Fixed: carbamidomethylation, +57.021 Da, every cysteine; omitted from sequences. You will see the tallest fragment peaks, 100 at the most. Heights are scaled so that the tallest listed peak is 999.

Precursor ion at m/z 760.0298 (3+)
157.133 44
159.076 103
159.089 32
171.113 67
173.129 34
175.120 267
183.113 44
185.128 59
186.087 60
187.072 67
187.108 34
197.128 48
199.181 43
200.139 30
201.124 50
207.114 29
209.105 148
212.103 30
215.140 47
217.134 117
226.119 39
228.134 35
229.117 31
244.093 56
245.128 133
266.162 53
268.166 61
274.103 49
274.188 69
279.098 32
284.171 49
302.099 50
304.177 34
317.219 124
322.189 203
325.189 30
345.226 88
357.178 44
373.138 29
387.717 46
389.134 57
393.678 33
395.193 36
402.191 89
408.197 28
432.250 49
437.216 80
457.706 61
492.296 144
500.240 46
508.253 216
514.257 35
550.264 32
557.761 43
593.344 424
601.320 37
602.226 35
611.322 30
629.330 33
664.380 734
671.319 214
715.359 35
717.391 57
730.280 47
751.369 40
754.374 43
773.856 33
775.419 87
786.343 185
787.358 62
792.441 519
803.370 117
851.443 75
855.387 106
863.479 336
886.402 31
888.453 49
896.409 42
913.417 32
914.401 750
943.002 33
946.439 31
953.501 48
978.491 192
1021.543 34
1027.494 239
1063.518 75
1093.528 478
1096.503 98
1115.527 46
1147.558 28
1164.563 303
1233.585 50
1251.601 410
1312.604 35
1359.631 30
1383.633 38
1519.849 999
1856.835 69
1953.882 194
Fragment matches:
a2: 157.13
SA internal: 159.08
AV internal: 171.11
LS-CO internal: 173.13
y1: 175.12
LS-H2O internal: 183.11
b2: 185.13
DA internal: 187.07
LS internal: 201.12
N(deam)Q internal: 244.09
SAD internal: 274.10
y2: 274.19
YN(deam) internal: 279.10
ADD internal: 302.10
b3-H2O: 304.18
b3: 322.19
y3: 345.23
N(deam)QL internal: 357.18
ADDA internal: 373.14
y7-H2O^2: 387.72
SADD internal: 389.13
b7^2: 393.68
b4: 437.22
b8^2: 457.71
y4: 492.30
b5: 508.25
b10^2: 557.76
y5: 593.34
y6: 664.38
b6: 671.32
y7-NH3: 775.42
b7: 786.34
y7: 792.44
y8: 863.48
b8: 914.40
y9: 978.49
b9: 1027.49
y10: 1093.53
b10-H2O: 1096.50
y11-NH3: 1147.56
y11: 1164.56
y12-H2O: 1233.59
y12: 1251.60
Shortlist:
  AIHDAYN(deam)QLSADDAQATFAVR (0.99)
PTMs: deamidation on N7 | Calculated mass: 2277.0662 Da | Mass error: +0.6 ppm | Cleavages seen: 19 of 20 | Protein: Phosphoenolpyruvate synthase (ppsA, A0A7H8UHM7) | Protein positions: 107-127

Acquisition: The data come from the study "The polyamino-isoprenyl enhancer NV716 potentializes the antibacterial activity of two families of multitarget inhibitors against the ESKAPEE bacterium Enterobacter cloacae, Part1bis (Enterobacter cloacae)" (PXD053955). The biological material was derived from Enterobacter cloacae. The sample: strain: ATCC 23355; material: cell lysate; extract: streptavidin enrichment of click-labelled proteins. Proteins were cut into peptides with trypsin. Data were collected on Q Exactive Plus. Fragments with a clear isotope pattern were recalculated as singly charged ions.